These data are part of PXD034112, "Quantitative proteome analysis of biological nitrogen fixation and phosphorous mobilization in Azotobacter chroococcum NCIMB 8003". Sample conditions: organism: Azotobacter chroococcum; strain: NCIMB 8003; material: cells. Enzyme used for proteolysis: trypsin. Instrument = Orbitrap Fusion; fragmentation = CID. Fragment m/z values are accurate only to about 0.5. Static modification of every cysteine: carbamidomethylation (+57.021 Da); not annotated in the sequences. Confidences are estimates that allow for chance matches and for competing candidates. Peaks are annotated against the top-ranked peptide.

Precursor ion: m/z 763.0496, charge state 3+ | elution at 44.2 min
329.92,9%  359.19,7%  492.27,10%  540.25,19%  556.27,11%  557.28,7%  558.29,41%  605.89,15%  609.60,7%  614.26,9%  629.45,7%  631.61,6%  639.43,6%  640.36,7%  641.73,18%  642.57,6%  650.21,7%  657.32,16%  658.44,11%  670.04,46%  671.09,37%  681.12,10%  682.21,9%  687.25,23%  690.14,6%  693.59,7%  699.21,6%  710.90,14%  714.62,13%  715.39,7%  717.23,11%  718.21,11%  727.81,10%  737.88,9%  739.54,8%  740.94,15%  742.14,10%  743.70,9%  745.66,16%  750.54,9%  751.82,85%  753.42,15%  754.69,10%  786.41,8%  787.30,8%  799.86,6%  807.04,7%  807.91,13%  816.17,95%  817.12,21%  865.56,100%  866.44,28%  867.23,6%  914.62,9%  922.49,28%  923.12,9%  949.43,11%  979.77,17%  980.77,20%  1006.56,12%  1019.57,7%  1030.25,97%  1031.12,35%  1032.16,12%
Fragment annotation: 492.27 (y_4); 359.19 (y_6++); 556.27 (y_9++); 605.89 (y_10++); 641.73 (y_11++); 670.04 (y_12++); 751.82 (y_13++); 816.17 (y_14++); 865.56 (y_15++); 979.77 (y_17++); 1030.25 (y_18++); 687.25 (y_18+++); 558.29 (b_5); 657.32 (b_6); 786.41 (b_7); 949.43 (b_8); 1006.56 (b_9); 807.04 (y_14-H2O++); 540.25 (b_5-H2O); 639.43 (b_6-H2O); 1019.57 (b_18-H2O++); 629.45 (a_6); 717.23 (y_6 or b_13++)
Interpretation: VETDLVEYGAVEQHPKMEGR
Certainty: 0.99
Other possibilities: none found
Monoisotopic mass: 2286.0950 Da | Matched intensity: 58% | Bonds covered: 11 of 19 | Neutral mass: 2286.127 Da | Residues whose order the peaks leave open: V1-E2, D4-L5, E12-H14, P15-K16, M17-R20